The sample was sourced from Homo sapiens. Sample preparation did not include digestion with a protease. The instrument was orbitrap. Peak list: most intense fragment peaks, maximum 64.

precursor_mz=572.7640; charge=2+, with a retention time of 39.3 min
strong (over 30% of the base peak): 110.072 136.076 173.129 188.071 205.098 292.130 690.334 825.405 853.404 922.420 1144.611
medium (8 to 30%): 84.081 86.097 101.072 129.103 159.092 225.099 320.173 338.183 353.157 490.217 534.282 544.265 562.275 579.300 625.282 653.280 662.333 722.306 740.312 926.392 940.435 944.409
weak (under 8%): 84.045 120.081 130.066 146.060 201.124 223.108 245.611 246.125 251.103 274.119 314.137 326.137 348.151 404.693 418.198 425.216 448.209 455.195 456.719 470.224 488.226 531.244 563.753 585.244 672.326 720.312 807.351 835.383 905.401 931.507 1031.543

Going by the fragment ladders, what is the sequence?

Neutral precursor mass: 1143.513 Da, from m/z 572.7640 at charge 2+.

y ions read from the C-terminal end; the starting point is water plus a proton (19.018):
y1 205.098: +186.080 = W
y2 292.130: +87.032 = S
y3 455.195: +163.065 = Y
y5 720.312: +265.117 = a gap, perhaps H + Q
y6 807.351: +87.039 = S
y7 944.409: +137.058 = H
What remains between the final y ion and the whole peptide (MH+)? 200.11 = a gap, perhaps L/I + S, or T + V

With a proton (1.007) as the starting point, the b ladder from the N-terminus reads:
b2 201.124: +200.117 = a gap, perhaps L/I + S, or T + V
b3 338.183: +137.059 = H
b4 425.216: +87.033 = S
b5 562.275: +137.059 = H
b6 690.334: +128.059 = Q
b7 853.404: +163.070 = Y
b8 940.435: +87.031 = S
Taking water and the last b ion from MH+ leaves 186.08 = W

These singly charged ions give only part of the sequence: <gap 200.117>HSHQYSW.

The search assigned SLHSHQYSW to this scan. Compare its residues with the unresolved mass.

Gap 200.117 -> SL (200.116)
The whole peptide comes to 1143.510 Da, against 1143.513 measured.

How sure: 0.99
Matched peaks:
  84.045 immonium Q-NH3
  86.097 immonium L/I
  101.072 immonium Q
  110.072 immonium H
  136.076 immonium Y
  159.092 immonium W
  173.129 a2
  201.124 b2
  205.098 y1
  223.108 int YS-CO
  225.099 int HS
  251.103 int YS
  274.119 y2-H2O
  292.130 y2
  320.173 b3-H2O
  338.183 b3
  353.157 int SHQ
  418.198 b7-H2O^2
  425.216 b4
  455.195 y3
  490.217 int HSHQ
  534.282 a5
  544.265 b5-H2O
  562.275 b5
  563.753 prec-H2O^2
  672.326 b6-H2O
  690.334 b6
  720.312 y5
  807.351 y6
  825.405 a7
  835.383 b7-H2O
  853.404 b7
  922.420 b8-H2O
  926.392 y7-H2O
  940.435 b8
  944.409 y7